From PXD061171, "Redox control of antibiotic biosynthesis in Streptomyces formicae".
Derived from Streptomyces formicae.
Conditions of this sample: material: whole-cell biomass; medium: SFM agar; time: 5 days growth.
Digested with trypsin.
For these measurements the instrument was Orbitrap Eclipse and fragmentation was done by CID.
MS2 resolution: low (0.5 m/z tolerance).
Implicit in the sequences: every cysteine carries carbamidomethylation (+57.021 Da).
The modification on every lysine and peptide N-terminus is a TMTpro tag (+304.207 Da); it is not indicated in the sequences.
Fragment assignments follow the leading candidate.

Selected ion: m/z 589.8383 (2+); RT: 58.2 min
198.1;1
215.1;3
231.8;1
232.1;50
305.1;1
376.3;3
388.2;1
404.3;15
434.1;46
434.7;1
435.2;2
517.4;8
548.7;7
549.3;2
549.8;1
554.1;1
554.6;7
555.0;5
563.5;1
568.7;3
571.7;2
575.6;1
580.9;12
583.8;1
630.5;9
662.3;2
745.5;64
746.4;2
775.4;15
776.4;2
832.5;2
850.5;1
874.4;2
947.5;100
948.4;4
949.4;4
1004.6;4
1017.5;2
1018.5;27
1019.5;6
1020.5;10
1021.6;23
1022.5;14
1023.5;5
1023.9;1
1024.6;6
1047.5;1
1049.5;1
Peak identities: b6 = 947.5, b4 = 745.5, y2 = 232.1, y4 = 434.1, y7 = 775.4, b1 = 404.3, p-H2O++ = 580.9, b3 = 630.5, b2 = 517.4, b7 = 1004.6, b6 isotope = 948.4, y2-NH3 = 215.1, a1 = 376.3, y6 = 662.3, y5 = 549.3, b5 = 832.5, b4 isotope = 746.4, y7 isotope = 776.4
Match: VLIDSDGR
Match confidence: confident, 99%
Modified residues: only the fixed ones; Calculated mass: 1177.6627 Da; Share of listed intensity explained: 71%; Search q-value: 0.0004; Protein match: N-acylneuraminate cytidylyltransferase (KY5_4997, A0A291QF02); Neutral mass: 1177.662 Da; Residues the ladder does not order: none